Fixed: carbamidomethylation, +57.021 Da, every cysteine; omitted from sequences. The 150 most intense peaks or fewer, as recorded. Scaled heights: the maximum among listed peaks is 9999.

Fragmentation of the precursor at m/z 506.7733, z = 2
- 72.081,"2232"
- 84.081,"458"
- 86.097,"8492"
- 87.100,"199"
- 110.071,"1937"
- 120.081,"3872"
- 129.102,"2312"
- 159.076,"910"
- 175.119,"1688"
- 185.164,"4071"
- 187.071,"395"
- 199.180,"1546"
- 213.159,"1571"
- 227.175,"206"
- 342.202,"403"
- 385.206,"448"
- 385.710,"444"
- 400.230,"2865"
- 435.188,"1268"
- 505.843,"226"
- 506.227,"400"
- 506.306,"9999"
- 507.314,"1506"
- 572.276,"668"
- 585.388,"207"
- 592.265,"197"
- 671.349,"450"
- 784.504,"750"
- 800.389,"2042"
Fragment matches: 175.119 is y1 | 400.230 is y3 | 572.276 is y5 | 671.349 is y6 | 800.389 is y7 | 213.159 is b2 | 342.202 is b3 | 185.164 is a2 | 72.081 is V immonium | 86.097 is L/I immonium | 87.100 is L/I immonium isotope
Match: VIEVGDPQR
Assignment confidence: 99%
Alternative assignments: none in contention
Elemental formula: C43H73N13O15; Error: -2.8 ppm; Matched intensity: 48%; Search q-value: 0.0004; Neutral mass: 1011.532 Da; Residues the ladder does not order: V1-I2, G5-D6, P7-Q8

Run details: In terms of species, the sample is from Pseudomonas putida KT2440. Experimental condition: strain: PaW85 (KT2440 isogenic); material: whole cells; genotype: rluA deletion; medium: M9 glucose + casamino acids; time: mid-log phase. Protease: trypsin. Spectra from LTQ Orbitrap XL.